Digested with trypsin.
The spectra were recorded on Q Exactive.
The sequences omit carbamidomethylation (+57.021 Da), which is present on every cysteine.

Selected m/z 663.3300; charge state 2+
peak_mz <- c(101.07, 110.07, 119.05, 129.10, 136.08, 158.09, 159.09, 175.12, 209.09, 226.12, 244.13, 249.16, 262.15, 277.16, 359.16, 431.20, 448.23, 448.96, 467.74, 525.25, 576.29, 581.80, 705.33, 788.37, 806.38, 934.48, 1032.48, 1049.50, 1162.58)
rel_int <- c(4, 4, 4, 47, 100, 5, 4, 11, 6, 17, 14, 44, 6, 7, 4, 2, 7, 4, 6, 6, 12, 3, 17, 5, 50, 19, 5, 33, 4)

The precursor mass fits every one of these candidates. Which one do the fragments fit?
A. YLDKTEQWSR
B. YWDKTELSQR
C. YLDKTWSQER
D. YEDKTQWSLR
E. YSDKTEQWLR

A
Looking at matched b and y ions, we get 13 for A, 3 for B, 10 for C, 3 for D and 3 for E.

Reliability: almost certain
What each peak is: 175.12: y_1 +R, 262.15: y_2 +S, 448.23: y_3 +W, 576.29: y_4 +Q, 705.33: y_5 +E, 806.38: y_6 +T, 934.48: y_7 +K, 467.74: y_7++, 1049.50: y_8 +D, 525.25: y_8++, 1162.58: y_9 +L, 581.80: y_9++, 277.16: b_2 +YL, 158.09: y_1-NH3, 431.20: y_3-NH3, 788.37: y_6-H2O, 1032.48: y_8-NH3, 249.16: a_2, 244.13: internal DK, 359.16: internal TEQ, 101.07: immonium Q, 136.08: immonium Y, 159.09: immonium W